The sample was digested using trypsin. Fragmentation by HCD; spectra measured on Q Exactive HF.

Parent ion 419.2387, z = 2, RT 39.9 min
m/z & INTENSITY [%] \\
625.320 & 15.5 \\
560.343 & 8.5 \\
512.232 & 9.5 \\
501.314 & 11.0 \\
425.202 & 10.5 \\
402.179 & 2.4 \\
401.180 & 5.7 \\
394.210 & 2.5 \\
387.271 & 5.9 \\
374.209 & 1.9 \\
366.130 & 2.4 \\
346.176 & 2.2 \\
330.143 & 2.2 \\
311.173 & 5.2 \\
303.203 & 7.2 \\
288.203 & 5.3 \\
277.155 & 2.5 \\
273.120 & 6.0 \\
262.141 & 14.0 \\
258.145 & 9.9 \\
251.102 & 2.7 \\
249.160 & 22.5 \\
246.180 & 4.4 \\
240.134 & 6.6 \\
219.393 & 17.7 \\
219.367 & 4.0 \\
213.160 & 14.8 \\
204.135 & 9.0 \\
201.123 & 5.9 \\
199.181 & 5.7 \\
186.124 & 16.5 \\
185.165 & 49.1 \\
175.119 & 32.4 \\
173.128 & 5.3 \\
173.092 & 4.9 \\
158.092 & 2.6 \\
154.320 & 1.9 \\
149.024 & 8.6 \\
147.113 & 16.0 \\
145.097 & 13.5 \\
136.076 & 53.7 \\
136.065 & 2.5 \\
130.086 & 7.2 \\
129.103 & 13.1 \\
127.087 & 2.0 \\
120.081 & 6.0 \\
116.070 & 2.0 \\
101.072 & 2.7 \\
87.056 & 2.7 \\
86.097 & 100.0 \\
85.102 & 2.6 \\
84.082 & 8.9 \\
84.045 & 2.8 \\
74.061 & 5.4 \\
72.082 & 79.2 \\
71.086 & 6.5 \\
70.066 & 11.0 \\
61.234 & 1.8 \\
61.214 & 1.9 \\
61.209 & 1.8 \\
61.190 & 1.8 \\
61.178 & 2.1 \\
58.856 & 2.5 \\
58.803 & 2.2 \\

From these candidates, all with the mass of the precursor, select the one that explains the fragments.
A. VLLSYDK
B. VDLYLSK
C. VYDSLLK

Selected: A, VLLSYDK.

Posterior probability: 0.98
Peak assignments: {"imm(V)": 72.082, "imm(K-NH3)": 84.082, "imm(L/I)": 86.097, "y1-H2O": 129.103, "y1-NH3": 130.086, "imm(Y)": 136.076, "y1": 147.113, "internal-LS-CO": 173.128, "a2": 185.165, "internal-LS": 201.123, "b2": 213.160, "internal-SY": 251.102, "y2": 262.141, "internal-SYD": 366.130, "y3": 425.202, "y4": 512.232, "y5": 625.320}